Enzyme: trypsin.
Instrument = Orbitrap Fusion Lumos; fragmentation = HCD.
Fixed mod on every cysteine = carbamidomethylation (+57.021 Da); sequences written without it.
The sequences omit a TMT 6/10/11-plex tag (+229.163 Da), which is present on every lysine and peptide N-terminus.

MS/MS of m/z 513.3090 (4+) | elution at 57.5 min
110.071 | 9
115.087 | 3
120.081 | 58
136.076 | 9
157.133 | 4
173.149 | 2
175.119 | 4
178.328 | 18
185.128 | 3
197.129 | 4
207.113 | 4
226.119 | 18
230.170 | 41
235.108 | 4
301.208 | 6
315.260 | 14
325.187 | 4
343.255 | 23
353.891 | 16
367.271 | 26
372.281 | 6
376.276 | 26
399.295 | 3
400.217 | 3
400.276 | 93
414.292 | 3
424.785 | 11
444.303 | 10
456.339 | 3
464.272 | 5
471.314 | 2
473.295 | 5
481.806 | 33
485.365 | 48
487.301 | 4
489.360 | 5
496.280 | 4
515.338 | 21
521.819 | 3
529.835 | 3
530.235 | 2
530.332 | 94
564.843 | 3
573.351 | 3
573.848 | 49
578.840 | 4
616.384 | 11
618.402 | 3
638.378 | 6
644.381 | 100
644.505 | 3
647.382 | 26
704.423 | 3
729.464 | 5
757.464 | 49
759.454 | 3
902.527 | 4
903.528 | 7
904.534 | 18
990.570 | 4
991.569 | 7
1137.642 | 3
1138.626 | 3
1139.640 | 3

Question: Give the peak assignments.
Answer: b4 = 644.38 | y5^2 = 530.33 | imm F = 120.08 | b5 = 757.46 | y6^2 = 573.85 | whole tag = 230.17 | y4^2 = 481.81 | y7^2 = 647.38 | y2^2 = 367.27 | y1 = 376.28 | b1 = 343.26 | b3 = 515.34 | b6 = 904.53 | y5^3 = 353.89 | a1 = 315.26 | a4 = 616.38 | y3^2 = 424.79 | b2 = 444.30 | b7 = 991.57 | y7-18^2 = 638.38 | y4-17^2 = 473.30 | internal-FS-28 = 207.11 | internal-FS = 235.11 | y5-17^2 = 521.82 | y6-18^2 = 564.84

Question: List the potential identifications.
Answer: ITAEIFSPNDKK [almost certain]